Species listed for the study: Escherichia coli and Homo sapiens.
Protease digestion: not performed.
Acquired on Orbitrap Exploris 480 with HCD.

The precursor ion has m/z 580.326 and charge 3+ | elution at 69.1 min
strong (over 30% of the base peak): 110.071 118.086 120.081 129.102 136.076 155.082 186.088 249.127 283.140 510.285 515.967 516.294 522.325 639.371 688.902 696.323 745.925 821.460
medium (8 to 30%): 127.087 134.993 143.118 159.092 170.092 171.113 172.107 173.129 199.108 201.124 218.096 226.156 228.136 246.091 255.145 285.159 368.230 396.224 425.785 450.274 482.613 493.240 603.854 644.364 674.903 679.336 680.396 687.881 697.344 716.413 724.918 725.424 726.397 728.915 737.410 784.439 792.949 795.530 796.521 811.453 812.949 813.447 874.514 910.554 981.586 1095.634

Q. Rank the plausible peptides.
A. PGQLNADLRKLAVNMV
Estimated probability: 99%

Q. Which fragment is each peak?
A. y1 (118.09), a2 (127.09), AV-CO internal (143.12), b2 (155.08), AV internal (171.11), GQ internal (186.09), NM-CO internal (218.10), LN internal (228.14), NM internal (246.09), y2 (249.13), a3 (255.15), b3 (283.14), a4 (368.23), b4 (396.22), b5-NH3 (493.24), y9 2+ (522.33), b11 2+ (603.85), b12 2+ (639.37), b13-NH3 2+ (680.40), b13 2+ (688.90), y13 2+ (728.92), b14-NH3 2+ (737.41), b14 2+ (745.93), y14-NH3 2+ (784.44), y14 2+ (792.95), b15 2+ (811.45), y15-NH3 2+ (812.95), y15-NH3 2+ isotope (813.45), y15 2+ (821.46)

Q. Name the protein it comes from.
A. Tubulin beta-3 chain (TUBB3, Q13509, Homo sapiens), residues 243 to 258; the same sequence is also encoded elsewhere (other genes: 9).

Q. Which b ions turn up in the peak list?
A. b2, b3, b4, b11, b12, b13, b14 and b15.

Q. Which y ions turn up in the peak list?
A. y1, y2, y9, y13, y14 and y15.